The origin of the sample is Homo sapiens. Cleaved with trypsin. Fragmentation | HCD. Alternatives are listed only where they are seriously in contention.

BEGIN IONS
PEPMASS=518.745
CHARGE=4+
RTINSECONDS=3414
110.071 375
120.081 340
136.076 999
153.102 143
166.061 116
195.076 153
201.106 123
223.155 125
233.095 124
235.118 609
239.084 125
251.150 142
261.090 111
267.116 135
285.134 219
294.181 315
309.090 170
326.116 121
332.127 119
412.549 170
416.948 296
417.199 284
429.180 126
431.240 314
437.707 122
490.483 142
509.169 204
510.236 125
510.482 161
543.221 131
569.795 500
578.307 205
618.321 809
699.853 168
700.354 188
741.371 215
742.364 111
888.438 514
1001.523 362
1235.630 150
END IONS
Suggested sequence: NPMEAMYPHIFYFHFK (almost certain, 99%)
Modifications: none; Elemental formula: C101H134N22O22S2; Calculated mass: 2070.9484 Da; Explained intensity: 77%; Bonds covered: 10 of 15
Interpreted peaks: imm. H = 110.071; imm. F = 120.081; imm. Y = 136.076; b2-NH3 = 195.076; int. HI-CO = 223.155; int. ME-CO = 233.095; int. PH = 235.118; int. HI = 251.150; int. ME = 261.090; int. FH = 285.134; y2 = 294.181; b3-NH3 = 326.116; int. MEA = 332.127; y9 3+ = 412.549; int. PMEA = 429.180; y3 = 431.240; b5 = 543.221; y8 2+ = 569.795; y4 = 578.307; y9 2+ = 618.321; y10 2+ = 699.853; y10 2+ 13C = 700.354; y5 = 741.371; y6 = 888.438; y7 = 1001.523; y9 = 1235.630